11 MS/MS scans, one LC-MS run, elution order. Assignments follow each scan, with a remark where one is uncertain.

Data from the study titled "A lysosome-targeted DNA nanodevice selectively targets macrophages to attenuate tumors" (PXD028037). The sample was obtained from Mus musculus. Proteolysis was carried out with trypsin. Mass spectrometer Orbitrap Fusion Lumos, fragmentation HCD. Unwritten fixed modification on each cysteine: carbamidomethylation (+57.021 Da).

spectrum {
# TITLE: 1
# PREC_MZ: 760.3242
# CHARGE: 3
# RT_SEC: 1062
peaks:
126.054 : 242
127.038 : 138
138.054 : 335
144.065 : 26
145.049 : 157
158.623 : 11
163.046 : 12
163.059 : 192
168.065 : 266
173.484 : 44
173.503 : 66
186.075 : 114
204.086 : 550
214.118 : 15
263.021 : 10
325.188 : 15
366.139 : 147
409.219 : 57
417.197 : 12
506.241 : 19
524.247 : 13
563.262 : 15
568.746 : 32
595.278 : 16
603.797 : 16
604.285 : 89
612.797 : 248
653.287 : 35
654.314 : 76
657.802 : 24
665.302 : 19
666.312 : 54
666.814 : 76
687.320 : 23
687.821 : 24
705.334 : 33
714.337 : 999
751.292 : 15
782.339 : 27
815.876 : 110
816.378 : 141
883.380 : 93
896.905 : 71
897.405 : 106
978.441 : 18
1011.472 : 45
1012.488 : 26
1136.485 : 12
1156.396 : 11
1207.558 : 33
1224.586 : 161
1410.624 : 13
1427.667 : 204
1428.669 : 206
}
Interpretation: VN[Glycan:HexNAc2Hex4]KTEEDYAR
Estimated confidence: 90%
Alternatives: none in contention
Explained peaks:
HexNAc fragment oxonium	138.054
HexNAc fragment oxonium	144.065
HexNAc-2H2O oxonium	168.065
HexNAc-H2O oxonium	186.075
HexNAc oxonium	204.086
b2	214.118
b3-NH3	325.188
HexHexNAc oxonium	366.139
y3	409.219
y8++	506.241
y4	524.247
y9++	563.262
Y0++	612.797
y5	653.287
Y1++	714.337
y6	782.339
Y2++	815.876
b7	816.378
y7	883.380
Y3++	896.905
Y3++ isotope	897.405
y8	1011.472
Y0	1224.586
Y1	1427.667
Y1 isotope	1428.669

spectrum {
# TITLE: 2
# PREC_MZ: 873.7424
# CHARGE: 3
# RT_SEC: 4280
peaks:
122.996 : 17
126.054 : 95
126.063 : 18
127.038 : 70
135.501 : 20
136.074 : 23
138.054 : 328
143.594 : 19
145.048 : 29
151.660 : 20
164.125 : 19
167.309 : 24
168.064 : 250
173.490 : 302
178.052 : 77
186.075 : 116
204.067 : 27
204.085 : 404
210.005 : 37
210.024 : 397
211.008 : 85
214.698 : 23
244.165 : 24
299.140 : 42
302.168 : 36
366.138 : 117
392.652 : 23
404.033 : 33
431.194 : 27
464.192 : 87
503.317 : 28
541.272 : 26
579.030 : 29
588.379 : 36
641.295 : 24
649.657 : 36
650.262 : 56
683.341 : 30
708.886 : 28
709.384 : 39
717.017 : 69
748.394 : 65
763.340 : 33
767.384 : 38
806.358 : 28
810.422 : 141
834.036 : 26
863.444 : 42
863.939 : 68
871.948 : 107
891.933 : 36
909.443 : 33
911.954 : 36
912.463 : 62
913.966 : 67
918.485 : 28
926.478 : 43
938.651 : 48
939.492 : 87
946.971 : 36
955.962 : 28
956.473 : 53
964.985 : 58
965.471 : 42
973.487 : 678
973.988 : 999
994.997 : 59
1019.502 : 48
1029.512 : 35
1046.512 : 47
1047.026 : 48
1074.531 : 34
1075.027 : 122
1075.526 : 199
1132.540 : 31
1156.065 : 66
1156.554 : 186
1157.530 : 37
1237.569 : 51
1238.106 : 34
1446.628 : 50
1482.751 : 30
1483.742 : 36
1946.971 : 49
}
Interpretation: YYHGELSYLN[Glycan:HexNAc2Hex2Fuc1]VTRK
Estimated confidence: 90%
Alternatives: none in contention
Explained peaks:
Imm-Y	136.074
HexNAc fragment oxonium	138.054
HexNAc-2H2O oxonium	168.064
HexNAc-H2O oxonium	186.075
HexNAc oxonium	204.085
a2	299.140
HexHexNAc oxonium	366.138
b3	464.192
b5	650.262
y12++	708.886
y12++ isotope	709.384
Y2+++	717.017
b6	763.340
Y0++	871.948
Y1++	973.487
Y1++ isotope	973.988
Y1+Fuc++	1046.512
Y2++	1075.027
Y2++ isotope	1075.526
Y3++	1156.065

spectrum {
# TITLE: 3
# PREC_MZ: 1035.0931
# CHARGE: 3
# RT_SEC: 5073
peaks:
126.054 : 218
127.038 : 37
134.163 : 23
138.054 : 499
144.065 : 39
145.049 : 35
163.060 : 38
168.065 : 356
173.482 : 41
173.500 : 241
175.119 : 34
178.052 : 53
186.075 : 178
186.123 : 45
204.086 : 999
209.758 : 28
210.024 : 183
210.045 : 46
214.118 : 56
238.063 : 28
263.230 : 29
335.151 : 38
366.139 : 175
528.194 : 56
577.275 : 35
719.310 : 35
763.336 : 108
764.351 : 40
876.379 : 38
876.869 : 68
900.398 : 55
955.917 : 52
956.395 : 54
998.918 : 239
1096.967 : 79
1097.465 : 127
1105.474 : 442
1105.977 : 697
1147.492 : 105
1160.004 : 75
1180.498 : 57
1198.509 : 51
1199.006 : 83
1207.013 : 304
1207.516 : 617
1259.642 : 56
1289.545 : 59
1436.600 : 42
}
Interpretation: N[Glycan:HexNAc2Hex3]VSGTWEFTCQHGELECR with an M+1 precursor
Estimated confidence: 90%
Alternatives: none in contention
Explained peaks:
HexNAc fragment oxonium	138.054
HexNAc fragment oxonium	144.065
HexNAc-2H2O oxonium	168.065
y1	175.119
HexNAc-H2O oxonium	186.075
a2	186.123
HexNAc oxonium	204.086
b2	214.118
y2	335.151
HexHexNAc oxonium	366.139
Hex2HexNAc oxonium	528.194
y4	577.275
y6	763.336
y7	900.398
y16++	998.918
Y0++	1105.474
Y0++ isotope	1105.977
Y1++	1207.013
Y1++ isotope	1207.516
y10	1289.545
y11	1436.600

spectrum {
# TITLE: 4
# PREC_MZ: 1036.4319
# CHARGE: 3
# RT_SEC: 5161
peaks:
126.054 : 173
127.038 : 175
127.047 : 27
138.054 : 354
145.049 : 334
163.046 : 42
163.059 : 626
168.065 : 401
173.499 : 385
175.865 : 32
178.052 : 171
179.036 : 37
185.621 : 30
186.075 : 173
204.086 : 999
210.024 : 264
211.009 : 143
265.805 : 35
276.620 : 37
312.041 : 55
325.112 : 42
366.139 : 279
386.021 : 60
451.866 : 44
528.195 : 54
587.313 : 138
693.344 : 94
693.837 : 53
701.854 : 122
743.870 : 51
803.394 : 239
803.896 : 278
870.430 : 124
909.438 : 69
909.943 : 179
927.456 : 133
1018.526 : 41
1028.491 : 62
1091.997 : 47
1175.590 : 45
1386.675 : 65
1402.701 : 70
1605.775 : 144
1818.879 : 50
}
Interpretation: LN[Glycan:HexNAc2Hex8]FTGPGEPDSLR with an M+2 precursor
Estimated confidence: 90%
Alternatives: none in contention
Explained peaks:
HexNAc fragment oxonium	138.054
HexNAc-2H2O oxonium	168.065
HexNAc-H2O oxonium	186.075
HexNAc oxonium	204.086
HexHexNAc oxonium	366.139
Hex2HexNAc oxonium	528.195
y5	587.313
Y0++	701.854
Y1++	803.394
Y1++ isotope	803.896
y8	870.430
y9-H2O	909.438
y9	927.456
y10	1028.491
y11	1175.590
Y0	1402.701
Y1	1605.775

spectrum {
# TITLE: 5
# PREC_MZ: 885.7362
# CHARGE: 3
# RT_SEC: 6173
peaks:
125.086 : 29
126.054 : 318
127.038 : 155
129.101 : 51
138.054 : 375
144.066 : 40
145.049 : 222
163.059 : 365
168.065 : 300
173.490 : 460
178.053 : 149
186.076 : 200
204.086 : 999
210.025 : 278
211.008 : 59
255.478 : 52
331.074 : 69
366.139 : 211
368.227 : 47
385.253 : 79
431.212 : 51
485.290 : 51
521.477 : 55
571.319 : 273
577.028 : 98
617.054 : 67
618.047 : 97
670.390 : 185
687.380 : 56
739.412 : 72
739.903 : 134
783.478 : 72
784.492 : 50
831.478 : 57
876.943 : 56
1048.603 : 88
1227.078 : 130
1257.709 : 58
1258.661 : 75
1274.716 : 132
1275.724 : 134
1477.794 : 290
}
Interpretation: LN[Glycan:HexNAc2Hex6]YTLVGEPLR with an M+2 precursor
Estimated confidence: 90%
Alternatives: none in contention
Explained peaks:
HexNAc fragment oxonium	138.054
HexNAc fragment oxonium	144.066
HexNAc-2H2O oxonium	168.065
HexNAc-H2O oxonium	186.076
HexNAc oxonium	204.086
HexHexNAc oxonium	366.139
y3-NH3	368.227
y3	385.253
y5	571.319
y6	670.390
b6-NH3	687.380
Y1++	739.412
y7	783.478
Y0	1274.716
Y0 isotope	1275.724
Y1	1477.794

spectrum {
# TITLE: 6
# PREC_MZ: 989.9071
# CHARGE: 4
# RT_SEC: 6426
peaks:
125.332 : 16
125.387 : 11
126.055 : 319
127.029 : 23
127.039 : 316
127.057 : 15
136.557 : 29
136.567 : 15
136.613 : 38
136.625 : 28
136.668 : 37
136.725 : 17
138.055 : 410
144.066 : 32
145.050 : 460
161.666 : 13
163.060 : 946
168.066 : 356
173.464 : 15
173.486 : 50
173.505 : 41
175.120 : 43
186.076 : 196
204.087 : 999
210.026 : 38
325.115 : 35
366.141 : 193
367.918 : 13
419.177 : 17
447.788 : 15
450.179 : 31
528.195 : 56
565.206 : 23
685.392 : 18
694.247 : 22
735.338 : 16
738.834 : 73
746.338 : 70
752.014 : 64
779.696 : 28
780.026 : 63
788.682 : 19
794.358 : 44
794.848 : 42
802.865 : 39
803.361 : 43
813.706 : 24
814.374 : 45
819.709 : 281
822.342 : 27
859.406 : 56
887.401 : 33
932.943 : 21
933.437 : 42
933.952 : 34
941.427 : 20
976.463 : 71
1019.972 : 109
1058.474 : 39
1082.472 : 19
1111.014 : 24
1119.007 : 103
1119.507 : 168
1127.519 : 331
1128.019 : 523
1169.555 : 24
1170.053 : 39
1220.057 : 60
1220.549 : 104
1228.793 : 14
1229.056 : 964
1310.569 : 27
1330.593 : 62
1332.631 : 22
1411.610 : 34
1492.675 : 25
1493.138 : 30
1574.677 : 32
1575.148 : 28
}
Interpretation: TN[Glycan:HexNAc2Hex8]SSFIQGFVDHVKEDCDR
Estimated confidence: 90%
Alternatives: none in contention
Explained peaks:
HexNAc fragment oxonium	138.055
HexNAc fragment oxonium	144.066
HexNAc-2H2O oxonium	168.066
y1	175.120
HexNAc-H2O oxonium	186.076
HexNAc oxonium	204.087
HexHexNAc oxonium	366.141
y3	450.179
Hex2HexNAc oxonium	528.195
y4	565.206
y5	694.247
y12++	738.834
Y0+++	752.014
y13-NH3++	794.358
y13++	802.865
y13++ isotope	803.361
Y1+++	819.709
y6	822.342
y14++	859.406
Y2+++	887.401
y15++	932.943
y15++ isotope	933.437
Y3+++	941.427
y16++	976.463
y17++	1019.972
y8	1058.474
Y0++	1127.519
Y0++ isotope	1128.019
Y1++	1229.056
Y2++	1330.593

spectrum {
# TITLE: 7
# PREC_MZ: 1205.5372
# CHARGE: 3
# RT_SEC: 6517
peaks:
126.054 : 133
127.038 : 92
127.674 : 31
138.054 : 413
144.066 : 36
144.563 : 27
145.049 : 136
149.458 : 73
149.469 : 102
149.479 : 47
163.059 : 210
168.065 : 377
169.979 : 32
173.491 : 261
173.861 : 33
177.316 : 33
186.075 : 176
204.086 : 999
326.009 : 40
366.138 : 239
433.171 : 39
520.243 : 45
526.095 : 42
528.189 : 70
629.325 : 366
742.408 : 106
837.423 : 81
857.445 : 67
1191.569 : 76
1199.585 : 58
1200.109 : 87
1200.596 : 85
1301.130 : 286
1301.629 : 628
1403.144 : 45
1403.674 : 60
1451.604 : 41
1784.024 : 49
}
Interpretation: YRAEFAVAN[Glycan:HexNAc2Hex5]DTGFVDIPQQEK
Estimated confidence: 90%
Alternatives: none in contention
Explained peaks:
HexNAc fragment oxonium	138.054
HexNAc fragment oxonium	144.066
HexNAc-2H2O oxonium	168.065
HexNAc-H2O oxonium	186.075
HexNAc oxonium	204.086
HexHexNAc oxonium	366.138
Hex2HexNAc oxonium	528.189
y5	629.325
y6	742.408
b7	837.423
Y0++	1199.585
Y1++	1301.130
Y1++ isotope	1301.629

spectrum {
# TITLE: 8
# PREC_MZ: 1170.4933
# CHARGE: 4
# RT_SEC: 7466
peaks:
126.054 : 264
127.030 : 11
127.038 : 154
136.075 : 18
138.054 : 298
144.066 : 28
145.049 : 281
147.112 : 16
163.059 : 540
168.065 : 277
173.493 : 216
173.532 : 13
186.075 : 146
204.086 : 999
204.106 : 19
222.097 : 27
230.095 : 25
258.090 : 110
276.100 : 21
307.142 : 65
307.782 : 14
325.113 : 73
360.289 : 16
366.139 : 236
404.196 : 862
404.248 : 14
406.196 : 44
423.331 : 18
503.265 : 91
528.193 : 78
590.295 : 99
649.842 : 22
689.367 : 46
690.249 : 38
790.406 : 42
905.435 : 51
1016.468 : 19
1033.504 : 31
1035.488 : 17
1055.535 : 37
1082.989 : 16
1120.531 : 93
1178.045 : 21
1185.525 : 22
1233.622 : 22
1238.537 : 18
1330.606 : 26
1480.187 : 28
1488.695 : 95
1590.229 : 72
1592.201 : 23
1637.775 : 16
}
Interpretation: N[Glycan:HexNAc2Hex8]GTSFDIHYGSGSLSGYLSQDTVSVPCK
Estimated confidence: 90%
Alternatives: none in contention
Explained peaks:
Imm-Y	136.075
HexNAc fragment oxonium	138.054
HexNAc fragment oxonium	144.066
y1	147.112
HexNAc-2H2O oxonium	168.065
HexNAc-H2O oxonium	186.075
HexNAc oxonium	204.086
internal-PC-CO	230.095
internal-PC	258.090
y2	307.142
HexHexNAc oxonium	366.139
y3	404.196
y4	503.265
Hex2HexNAc oxonium	528.193
y5	590.295
y6	689.367
y7	790.406
y8	905.435
y9-NH3	1016.468
y9	1033.504
y10	1120.531
y22++	1178.045
b23-NH3++	1185.525
y11	1233.622
Y0++	1488.695
Y1++	1590.229

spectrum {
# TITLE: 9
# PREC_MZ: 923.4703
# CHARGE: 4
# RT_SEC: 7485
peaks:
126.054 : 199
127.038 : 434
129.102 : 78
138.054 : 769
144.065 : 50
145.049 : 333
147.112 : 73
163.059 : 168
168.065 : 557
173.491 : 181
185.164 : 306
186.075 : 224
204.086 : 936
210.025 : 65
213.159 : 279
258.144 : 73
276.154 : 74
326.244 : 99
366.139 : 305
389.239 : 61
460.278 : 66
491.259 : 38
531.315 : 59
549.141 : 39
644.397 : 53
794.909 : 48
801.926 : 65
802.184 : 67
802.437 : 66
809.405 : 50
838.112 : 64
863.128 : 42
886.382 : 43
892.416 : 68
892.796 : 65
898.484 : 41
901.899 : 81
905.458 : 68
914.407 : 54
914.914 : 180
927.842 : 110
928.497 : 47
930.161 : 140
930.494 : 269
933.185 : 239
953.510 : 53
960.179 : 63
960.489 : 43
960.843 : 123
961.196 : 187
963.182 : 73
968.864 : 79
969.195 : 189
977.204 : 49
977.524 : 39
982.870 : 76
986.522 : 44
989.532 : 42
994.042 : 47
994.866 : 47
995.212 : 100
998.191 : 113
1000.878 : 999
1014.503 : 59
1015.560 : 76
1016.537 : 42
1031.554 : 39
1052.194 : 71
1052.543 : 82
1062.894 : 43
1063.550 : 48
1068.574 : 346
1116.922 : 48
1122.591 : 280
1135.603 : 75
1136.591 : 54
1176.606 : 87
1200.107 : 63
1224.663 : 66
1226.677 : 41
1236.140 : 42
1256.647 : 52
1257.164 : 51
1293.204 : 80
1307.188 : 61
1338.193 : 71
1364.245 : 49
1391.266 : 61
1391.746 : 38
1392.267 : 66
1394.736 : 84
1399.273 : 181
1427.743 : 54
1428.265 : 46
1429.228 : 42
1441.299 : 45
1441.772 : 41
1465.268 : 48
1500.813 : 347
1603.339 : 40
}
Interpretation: LVLYLEHNLEKN[Glycan:HexNAc2Hex3]STKEEILAALEK with an M+1 precursor
Estimated confidence: 90%
Alternatives: none in contention
Explained peaks:
y1-H2O	129.102
HexNAc fragment oxonium	138.054
HexNAc fragment oxonium	144.065
y1	147.112
HexNAc-2H2O oxonium	168.065
a2	185.164
HexNAc-H2O oxonium	186.075
HexNAc oxonium	204.086
b2	213.159
y2-H2O	258.144
y2	276.154
b3	326.244
HexHexNAc oxonium	366.139
y3	389.239
y4	460.278
y5	531.315
y6	644.397
Y0+++	933.185
Y1+++	1000.878
y9	1015.560
b18-H2O++	1068.574
Y3+++	1122.591
Y4+++	1176.606
b10	1224.663
y11-H2O	1226.677
y22++	1293.204
Y0++	1399.273
Y1++	1500.813

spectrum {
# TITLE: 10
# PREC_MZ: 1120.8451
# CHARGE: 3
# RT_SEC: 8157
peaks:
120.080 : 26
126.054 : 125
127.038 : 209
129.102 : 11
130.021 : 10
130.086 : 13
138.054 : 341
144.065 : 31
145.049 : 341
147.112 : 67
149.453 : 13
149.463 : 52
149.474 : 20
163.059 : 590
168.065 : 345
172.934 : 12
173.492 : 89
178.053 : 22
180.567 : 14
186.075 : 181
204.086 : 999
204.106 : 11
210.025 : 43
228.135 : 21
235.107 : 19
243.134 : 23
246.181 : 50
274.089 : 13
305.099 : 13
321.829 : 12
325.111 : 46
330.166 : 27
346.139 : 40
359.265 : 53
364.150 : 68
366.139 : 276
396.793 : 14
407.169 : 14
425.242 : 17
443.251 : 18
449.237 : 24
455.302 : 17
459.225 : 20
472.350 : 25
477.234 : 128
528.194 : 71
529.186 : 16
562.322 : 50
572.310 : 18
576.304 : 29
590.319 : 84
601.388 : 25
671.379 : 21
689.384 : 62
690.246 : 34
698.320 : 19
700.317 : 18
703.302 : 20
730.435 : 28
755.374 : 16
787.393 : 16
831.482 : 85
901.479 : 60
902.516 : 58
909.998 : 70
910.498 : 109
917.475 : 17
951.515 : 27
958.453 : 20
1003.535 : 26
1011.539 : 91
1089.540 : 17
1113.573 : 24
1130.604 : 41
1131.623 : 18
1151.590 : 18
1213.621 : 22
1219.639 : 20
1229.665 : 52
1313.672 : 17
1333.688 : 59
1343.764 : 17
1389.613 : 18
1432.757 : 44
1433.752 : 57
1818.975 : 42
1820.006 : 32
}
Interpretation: FSELIVNN[Glycan:HexNAc2Hex7]ATEELLVK with an M+1 precursor
Estimated confidence: 90%
Alternatives: none in contention
Explained peaks:
Imm-F	120.080
y1-H2O	129.102
y1-NH3	130.086
HexNAc fragment oxonium	138.054
HexNAc fragment oxonium	144.065
y1	147.112
HexNAc-2H2O oxonium	168.065
HexNAc-H2O oxonium	186.075
HexNAc oxonium	204.086
b2	235.107
internal-EL	243.134
y2	246.181
internal-SEL	330.166
b3-H2O	346.139
y3	359.265
b3	364.150
HexHexNAc oxonium	366.139
y8-NH3++	443.251
a4	449.237
b4-H2O	459.225
y4	472.350
b4	477.234
Hex2HexNAc oxonium	528.194
a5	562.322
b5-H2O	572.310
b5	590.319
y5	601.388
b6-H2O	671.379
b6	689.384
y6	730.435
y7	831.482
y8	902.516
Y0++	909.998
Y0++ isotope	910.498
b8	917.475
Y1++	1011.539
b10	1089.540
y10-NH3	1113.573
y10	1130.604
y11	1229.665
Y0	1818.975

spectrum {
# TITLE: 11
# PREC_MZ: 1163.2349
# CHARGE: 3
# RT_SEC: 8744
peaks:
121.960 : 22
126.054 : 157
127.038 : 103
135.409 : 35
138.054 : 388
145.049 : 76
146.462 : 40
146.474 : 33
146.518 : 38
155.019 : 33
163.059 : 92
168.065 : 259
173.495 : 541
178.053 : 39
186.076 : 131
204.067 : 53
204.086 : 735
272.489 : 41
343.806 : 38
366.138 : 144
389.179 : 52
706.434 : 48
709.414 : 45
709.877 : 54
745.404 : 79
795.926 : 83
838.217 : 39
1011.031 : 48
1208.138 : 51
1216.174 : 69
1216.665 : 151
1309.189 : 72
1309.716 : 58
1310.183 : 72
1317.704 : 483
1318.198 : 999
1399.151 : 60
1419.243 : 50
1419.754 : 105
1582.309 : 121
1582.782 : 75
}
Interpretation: no confident match